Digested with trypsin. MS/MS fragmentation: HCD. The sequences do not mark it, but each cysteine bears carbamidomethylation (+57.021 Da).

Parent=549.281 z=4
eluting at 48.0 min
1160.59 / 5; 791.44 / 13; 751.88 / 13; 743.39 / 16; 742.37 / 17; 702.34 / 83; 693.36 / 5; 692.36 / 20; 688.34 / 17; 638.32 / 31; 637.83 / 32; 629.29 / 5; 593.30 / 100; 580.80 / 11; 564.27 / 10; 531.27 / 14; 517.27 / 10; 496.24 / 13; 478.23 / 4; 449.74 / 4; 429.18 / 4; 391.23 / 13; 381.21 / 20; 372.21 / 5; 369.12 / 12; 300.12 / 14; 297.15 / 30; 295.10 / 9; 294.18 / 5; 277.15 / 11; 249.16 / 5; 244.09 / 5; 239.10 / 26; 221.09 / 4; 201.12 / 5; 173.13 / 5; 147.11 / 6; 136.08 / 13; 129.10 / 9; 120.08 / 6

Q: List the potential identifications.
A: YLLHFSHYVNEVVPDSFK
Certainty: secure, 99%
Next best: -

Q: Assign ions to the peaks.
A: 147.11 is y1, 294.18 is y2, 381.21 is y3, 496.24 is y4, 593.30 is y5, 297.15 is y5++, 692.36 is y6, 791.44 is y7, 277.15 is b2, 449.74 is b7++, 531.27 is b8++, 1160.59 is b9, 580.80 is b9++, 637.83 is b10++, 702.34 is b11++, 751.88 is b12++, 129.10 is y1-H2O, 478.23 is y4-H2O, 743.39 is b6-H2O, 249.16 is a2, 244.09 is internal NE, 300.12 is internal PDS, 120.08 is immonium F, 136.08 is immonium Y